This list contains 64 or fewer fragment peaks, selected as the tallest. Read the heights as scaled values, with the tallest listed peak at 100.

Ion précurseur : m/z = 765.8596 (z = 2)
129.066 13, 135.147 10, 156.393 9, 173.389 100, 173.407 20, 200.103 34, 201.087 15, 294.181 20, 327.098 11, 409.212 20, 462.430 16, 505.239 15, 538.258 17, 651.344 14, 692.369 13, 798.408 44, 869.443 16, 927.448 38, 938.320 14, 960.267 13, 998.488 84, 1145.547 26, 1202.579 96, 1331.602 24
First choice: AGAEGFAEFLEDFK
Certainty: high
PTMs: none | Formula: C71H99N15O23 | Calculated mass: 1529.7038 Da | Explained intensity: 65% | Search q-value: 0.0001 | Source protein: Glutamyl-tRNA reductase (hemA, A0A0D8FWJ8) | Position in protein: 399-412 | Residues the ladder does not order: A1-G2, F13-K14
Peak identities: 129.066 b2+ | 200.103 b3+ | 201.087 AE internal | 294.181 y2+ | 409.212 y3+ | 538.258 y4+ | 651.344 y5+ | 798.408 y6+ | 927.448 y7+ | 998.488 y8+ | 1145.547 y9+ | 1202.579 y10+ | 1331.602 y11+

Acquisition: Taxon: Ferrimicrobium acidiphilum DSM 19497. The sample: run type: fraction series; strain: DSM 19497; material: cells; fraction: basic reverse phase fraction 09. Digestion protease: trypsin. Spectra were acquired by HCD fragmentation; the instrument was Orbitrap Fusion.